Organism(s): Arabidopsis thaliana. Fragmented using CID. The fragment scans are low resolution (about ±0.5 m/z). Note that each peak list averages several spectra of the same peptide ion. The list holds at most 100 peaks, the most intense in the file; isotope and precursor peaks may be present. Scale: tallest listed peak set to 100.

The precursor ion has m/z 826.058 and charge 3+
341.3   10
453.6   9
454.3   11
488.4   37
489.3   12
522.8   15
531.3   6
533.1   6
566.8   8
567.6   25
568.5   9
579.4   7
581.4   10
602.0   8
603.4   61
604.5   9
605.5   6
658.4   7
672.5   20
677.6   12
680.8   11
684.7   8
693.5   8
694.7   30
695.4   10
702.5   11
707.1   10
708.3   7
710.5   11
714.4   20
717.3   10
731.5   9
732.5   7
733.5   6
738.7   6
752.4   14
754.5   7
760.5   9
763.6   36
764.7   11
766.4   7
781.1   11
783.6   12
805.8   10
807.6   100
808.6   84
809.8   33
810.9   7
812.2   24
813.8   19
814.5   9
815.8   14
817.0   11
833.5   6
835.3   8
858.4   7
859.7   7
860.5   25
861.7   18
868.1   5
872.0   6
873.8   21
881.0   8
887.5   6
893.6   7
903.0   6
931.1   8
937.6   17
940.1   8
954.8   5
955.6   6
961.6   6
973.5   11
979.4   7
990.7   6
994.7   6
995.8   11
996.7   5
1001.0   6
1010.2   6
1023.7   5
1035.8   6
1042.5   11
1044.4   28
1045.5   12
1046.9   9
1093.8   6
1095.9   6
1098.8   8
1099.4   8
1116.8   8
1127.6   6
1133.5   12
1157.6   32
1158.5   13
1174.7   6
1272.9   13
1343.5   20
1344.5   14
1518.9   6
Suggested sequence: [Dimethyl]-LC[Carbamidomethyl]DQISDAILDAC[Carbamidomethyl]LEQDPESK[Dimethyl], probability 99%
Modified residues: dimethylation on the N-terminus, carbamidomethylation on C2, carbamidomethylation on C13 and dimethylation on K21 | Explained intensity: 30% | Residues whose order the peaks leave open: L1-I5, S6-I9, D11-A12, L14-E15, P18-K21
Annotation:
* 488.4 = y4
* 489.3 = y4 13C
* 567.6 = y9^2
* 579.4 = b10^2
* 603.4 = y5
* 604.5 = y5 13C
* 658.4 = b5
* 672.5 = b12^2
* 714.4 = y6-NH3
* 731.5 = y6
* 752.4 = b13^2
* 860.5 = y7 or b7
* 873.8 = b15^2
* 937.6 = b16^2
* 955.6 = y8-H2O
* 973.5 = y8
* 1044.4 = b9
* 1045.5 = b9 13C
* 1133.5 = y9
* 1157.6 = b10
* 1158.5 = b10 13C